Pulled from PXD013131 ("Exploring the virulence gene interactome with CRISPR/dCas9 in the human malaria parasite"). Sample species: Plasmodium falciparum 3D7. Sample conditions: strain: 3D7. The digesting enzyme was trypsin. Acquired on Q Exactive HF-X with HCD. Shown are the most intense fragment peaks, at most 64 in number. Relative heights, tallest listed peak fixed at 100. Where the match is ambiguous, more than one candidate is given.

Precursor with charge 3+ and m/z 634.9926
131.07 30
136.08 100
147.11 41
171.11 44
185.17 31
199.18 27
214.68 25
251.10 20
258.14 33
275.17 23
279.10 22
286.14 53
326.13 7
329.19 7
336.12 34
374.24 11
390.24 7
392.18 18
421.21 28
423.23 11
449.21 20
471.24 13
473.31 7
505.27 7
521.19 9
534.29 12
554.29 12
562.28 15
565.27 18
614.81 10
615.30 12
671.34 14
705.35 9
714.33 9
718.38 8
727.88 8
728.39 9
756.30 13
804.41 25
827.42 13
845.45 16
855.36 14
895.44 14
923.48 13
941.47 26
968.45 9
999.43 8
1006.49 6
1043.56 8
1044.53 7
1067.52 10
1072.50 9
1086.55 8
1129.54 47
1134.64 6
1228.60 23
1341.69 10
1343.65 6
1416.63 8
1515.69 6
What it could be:
* LGDYLLVGMHSDEVVQK (confident, 99%)
Elemental formula: C84H135N21O27S
Calculated mass: 1901.9557 Da
Mass error: +0.1 ppm
Intensity explained: 69%
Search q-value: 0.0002
Source protein: ethanolamine-phosphate cytidylyltransferase (PF3D7_1347700, Q8IDM2)
Location: 432-448
Neutral mass: 1901.956 Da
Stretches of unproven order: S11-E13
Interpreted peaks: 147.11 y1; 275.17 y2; 374.24 y3; 473.31 y4; 804.41 y7; 941.47 y8; 471.24 y8++; 1072.50 y9; 1129.54 y10; 565.27 y10++; 1228.60 y11; 614.81 y11++; 1341.69 y12; 671.34 y12++; 727.88 y13++; 895.44 y16++; 171.11 b2; 286.14 b3; 449.21 b4; 562.28 b5; 258.14 a3; 421.21 a4; 534.29 a5; 251.10 internal DY-CO; 279.10 internal DY; 326.13 internal GMH; 336.12 internal GDY; 390.24 internal YLL; 392.18 internal DYL; 505.27 internal DYLL; 136.08 imm Y; 615.30 y11++ M+1; 728.39 y13++ M+1